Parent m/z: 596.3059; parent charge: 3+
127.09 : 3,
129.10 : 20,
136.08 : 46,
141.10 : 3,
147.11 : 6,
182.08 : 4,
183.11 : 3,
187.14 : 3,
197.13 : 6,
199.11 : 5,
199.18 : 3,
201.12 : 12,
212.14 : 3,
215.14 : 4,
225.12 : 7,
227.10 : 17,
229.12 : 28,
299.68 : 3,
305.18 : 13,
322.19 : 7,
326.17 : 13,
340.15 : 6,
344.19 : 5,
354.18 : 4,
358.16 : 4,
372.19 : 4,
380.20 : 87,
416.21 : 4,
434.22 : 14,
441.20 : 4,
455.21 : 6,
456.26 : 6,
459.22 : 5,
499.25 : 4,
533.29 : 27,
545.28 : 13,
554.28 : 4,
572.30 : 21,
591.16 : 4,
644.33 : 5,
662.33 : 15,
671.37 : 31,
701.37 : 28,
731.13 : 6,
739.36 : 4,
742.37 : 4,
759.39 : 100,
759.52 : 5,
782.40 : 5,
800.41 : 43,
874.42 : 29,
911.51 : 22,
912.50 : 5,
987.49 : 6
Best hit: TK(+114.04)DLVELDPEVEGTK
Match confidence: almost certain, 99%
Elemental formula: C76H127N19O30
Mass error: -2.1 ppm
Explained intensity: 71%
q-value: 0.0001
From protein: Golgi phosphoprotein 3-like (Golph3l, Q8R088)
Residues: 254-268
Stretches of unproven order: T1-K2, G13-T14
Peak annotations:
m/z 147.11: y1
m/z 305.18: y3
m/z 434.22: y4
m/z 533.29: y5
m/z 662.33: y6
m/z 759.39: y7
m/z 380.20: y7++
m/z 874.42: y8
m/z 987.49: y9
m/z 344.19: b2
m/z 459.22: b3
m/z 572.30: b4
m/z 671.37: b5
m/z 800.41: b6
m/z 129.10: y1-H2O
m/z 416.21: y4-H2O
m/z 441.20: b3-H2O
m/z 782.40: b6-H2O
m/z 199.11: int. PE-CO
m/z 201.12: int. DL-CO
m/z 227.10: int. PE
m/z 229.12: int. DL
m/z 326.17: int. LDP
m/z 340.15: int. ELD-H2O
m/z 358.16: int. ELD
m/z 455.21: int. ELDP

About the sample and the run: This one is from Mus musculus. Recorded for this sample: material: macrophages; treatment: lipopolysaccharide; extract: K-ε-GG ubiquitin remnant peptide enrichment. The sample was digested using trypsin. These are HCD spectra acquired on Q Exactive.